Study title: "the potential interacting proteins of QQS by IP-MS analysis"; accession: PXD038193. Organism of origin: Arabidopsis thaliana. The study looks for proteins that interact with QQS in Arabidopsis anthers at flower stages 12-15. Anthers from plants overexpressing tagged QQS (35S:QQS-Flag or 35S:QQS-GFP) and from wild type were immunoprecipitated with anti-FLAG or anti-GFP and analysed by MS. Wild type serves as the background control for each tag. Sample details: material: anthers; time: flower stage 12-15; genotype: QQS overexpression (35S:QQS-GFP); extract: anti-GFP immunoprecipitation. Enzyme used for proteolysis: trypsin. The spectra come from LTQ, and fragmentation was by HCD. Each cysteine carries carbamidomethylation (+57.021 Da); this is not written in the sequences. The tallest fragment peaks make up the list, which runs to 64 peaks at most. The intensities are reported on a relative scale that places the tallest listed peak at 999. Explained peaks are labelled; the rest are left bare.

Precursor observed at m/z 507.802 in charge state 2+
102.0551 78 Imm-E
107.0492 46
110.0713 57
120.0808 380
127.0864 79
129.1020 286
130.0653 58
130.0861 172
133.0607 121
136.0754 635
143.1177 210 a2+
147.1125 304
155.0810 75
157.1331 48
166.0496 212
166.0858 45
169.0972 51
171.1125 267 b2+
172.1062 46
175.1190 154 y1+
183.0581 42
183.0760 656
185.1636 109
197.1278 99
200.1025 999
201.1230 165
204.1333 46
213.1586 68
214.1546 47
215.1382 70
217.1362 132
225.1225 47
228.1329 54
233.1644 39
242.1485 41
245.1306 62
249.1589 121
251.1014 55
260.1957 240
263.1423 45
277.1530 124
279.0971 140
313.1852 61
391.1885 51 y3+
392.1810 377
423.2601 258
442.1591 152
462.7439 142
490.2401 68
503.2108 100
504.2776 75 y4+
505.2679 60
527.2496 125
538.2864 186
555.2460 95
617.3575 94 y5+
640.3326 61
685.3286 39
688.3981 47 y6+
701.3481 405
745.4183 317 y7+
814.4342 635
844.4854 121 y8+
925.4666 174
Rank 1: VAVGALLSER - highly likely
Formula: C44H79N13O14
Calculated monoisotopic mass: 1013.5869 Da
Intensity explained: 14%
Neutral mass: 1013.589 Da
Probable second peptide in the scan: AQLYDYLK (2+, m/z 507.27): 147.1125 -> y1+, 200.1025 -> b2+, 260.1957 -> y2+, 313.1852 -> b3+, 423.2601 -> y3+, 538.2864 -> y4+, 701.3481 -> y5+, 814.4342 -> y6+